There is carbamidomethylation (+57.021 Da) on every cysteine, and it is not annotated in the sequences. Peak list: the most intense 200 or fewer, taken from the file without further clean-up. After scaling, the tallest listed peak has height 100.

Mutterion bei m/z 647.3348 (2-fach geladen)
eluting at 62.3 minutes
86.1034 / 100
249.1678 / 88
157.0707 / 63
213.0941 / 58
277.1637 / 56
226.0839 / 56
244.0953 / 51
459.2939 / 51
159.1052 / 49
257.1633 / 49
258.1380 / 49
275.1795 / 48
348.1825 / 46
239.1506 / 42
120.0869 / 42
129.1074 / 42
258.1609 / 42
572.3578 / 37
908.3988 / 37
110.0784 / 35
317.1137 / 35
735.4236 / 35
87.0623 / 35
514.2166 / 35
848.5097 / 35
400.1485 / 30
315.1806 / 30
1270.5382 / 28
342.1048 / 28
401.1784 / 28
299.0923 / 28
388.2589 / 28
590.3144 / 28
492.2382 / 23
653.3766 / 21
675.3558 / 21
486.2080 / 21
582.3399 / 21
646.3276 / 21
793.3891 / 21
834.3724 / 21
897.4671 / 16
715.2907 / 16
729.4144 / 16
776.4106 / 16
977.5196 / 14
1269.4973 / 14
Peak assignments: 257.1633 is y2-H2O | 258.1380 is y2-NH3 | 275.1795 is y2 | 299.0923 is b3-H2O | 317.1137 is b3 | 388.2589 is y3 | 459.2939 is y4 | 572.3578 is y5 | 735.4236 is y6 | 848.5097 is y7
Top candidate: SDNELYLALQK (confidence 99%)
PTMs: none | Calculated monoisotopic mass: 1292.6612 Da | Mass error: -4.8 ppm | Explained intensity: 23% | From protein: Oxygen-independent coproporphyrinogen III oxidase (hemN, O25376) | Position in protein: 295-305 | Species: Helicobacter pylori | Neutral mass: 1292.655 Da | Order not fixed by the main ion series: S1-N3, Q10-K11

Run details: Experimental condition: organism: Helicobacter pylori. Proteins were subjected to digestion with trypsin.